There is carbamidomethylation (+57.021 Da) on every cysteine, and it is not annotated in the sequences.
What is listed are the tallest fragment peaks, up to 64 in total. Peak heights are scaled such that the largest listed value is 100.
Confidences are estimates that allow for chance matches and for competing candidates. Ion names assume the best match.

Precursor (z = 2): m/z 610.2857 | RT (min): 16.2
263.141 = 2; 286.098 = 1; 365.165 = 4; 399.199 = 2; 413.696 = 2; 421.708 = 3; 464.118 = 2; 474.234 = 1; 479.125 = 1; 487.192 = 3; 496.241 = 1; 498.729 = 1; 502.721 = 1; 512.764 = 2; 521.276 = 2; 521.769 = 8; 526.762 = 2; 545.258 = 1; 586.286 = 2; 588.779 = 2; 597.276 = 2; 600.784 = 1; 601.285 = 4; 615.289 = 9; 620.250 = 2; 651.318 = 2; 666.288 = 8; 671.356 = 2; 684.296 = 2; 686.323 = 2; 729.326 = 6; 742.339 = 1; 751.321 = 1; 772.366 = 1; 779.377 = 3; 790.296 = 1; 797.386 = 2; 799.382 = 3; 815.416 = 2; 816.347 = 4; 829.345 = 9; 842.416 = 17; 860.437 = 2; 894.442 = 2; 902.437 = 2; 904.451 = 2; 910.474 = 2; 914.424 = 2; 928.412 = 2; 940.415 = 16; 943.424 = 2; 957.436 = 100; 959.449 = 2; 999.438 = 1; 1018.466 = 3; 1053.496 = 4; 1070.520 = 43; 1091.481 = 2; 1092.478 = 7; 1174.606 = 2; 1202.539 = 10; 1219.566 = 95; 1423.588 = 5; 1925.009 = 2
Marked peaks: 263.141 (y(2) +IM) | 799.382 (y(7)) | 928.412 (y(8) +E) | 1091.481 (y(9) +Y) | 615.289 (b(5)) | 729.326 (b(6) +N) | 365.165 (b(6)^2) | 842.416 (b(7) +I) | 421.708 (b(7)^2) | 957.436 (b(8) +D) | 1070.520 (b(9) +I) | 597.276 (b(5)-H2O) | 940.415 (b(8)-NH3) | 1053.496 (b(9)-NH3) | 526.762 (b(9)-H2O^2) | 601.285 (precursor-H2O^2) | 1219.566 (precursor) | 487.192 (internal YEGH)
Suggested sequence: KYEGHNIDIM
How sure: very high, 99%
Mods: none; Theoretical neutral mass: 1218.5703 Da; Backbone bonds with an ion: 8 of 9; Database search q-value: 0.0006; Organism: Periconia digitata; Cleavage: one end was not made by the enzyme; Order taken from the database: G4-H5

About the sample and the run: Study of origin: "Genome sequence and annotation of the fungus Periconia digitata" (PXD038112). The origin of the sample is Periconia digitata. Experimental condition: strain: Y3 (CNCM I-4278); material: mycelium. Digestion of the proteins employed trypsin. Measurements were performed with timsTOF Pro as the instrument.